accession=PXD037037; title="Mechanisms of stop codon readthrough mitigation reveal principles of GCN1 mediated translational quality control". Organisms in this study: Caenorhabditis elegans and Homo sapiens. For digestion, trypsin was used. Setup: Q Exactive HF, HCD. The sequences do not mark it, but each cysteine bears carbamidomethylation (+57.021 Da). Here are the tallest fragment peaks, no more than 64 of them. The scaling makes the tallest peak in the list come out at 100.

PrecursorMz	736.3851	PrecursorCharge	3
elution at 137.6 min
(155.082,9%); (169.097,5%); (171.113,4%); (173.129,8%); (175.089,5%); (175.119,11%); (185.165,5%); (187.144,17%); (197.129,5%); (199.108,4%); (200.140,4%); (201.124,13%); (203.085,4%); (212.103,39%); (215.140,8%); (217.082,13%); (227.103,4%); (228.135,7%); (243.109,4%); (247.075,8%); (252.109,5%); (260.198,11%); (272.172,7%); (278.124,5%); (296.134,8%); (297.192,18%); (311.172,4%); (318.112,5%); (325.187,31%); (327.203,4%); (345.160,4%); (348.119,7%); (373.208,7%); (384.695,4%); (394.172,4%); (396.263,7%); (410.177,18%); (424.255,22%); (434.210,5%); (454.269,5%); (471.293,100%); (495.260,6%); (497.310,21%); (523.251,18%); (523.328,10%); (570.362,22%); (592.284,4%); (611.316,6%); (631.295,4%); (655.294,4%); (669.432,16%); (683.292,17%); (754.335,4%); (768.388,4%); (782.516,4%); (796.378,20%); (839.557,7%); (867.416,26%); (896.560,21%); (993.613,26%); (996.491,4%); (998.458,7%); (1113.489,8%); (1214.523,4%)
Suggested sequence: ASHNICLAMDTPGGLVVPNIK
Reliability: near certain, 99%
Runners-up: none close
Modified residues: only the fixed ones; Monoisotopic mass: 2206.1238 Da; Mass error: +4.4 ppm; Backbone bonds with an ion: 14 of 20; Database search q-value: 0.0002; Organism: Caenorhabditis elegans
Fragment annotation:
* 260.20 = y(2)+
* 471.29 = y(4)+
* 570.36 = y(5)+
* 669.43 = y(6)+
* 782.52 = y(7)+
* 896.56 = y(9)+
* 993.61 = y(10)+
* 497.31 = y(10)++
* 296.13 = b(3)+
* 410.18 = b(4)+
* 683.29 = b(6)+
* 796.38 = b(7)+
* 867.42 = b(8)+
* 434.21 = b(8)++
* 998.46 = b(9)+
* 1113.49 = b(10)+
* 1214.52 = b(11)+
* 454.27 = y(4)-NH3+
* 278.12 = b(3)-H2O+
* 768.39 = a(7)+
* 155.08 = internal PG
* 171.11 = internal GL
* 175.09 = internal AM-CO
* 197.13 = internal VP
* 199.11 = internal TP
* 200.14 = internal NI-CO
* 203.09 = internal AM
* 212.10 = internal PN
* 217.08 = internal DT
* 228.14 = internal NI
* 247.08 = internal MD
* 252.11 = internal HN
* 311.17 = internal VPN
* 318.11 = internal AMD
* 325.19 = internal PNI
* 327.20 = internal GGLV
* 345.16 = internal CLA
* 424.26 = internal VPNI
* 523.33 = internal PGGLVV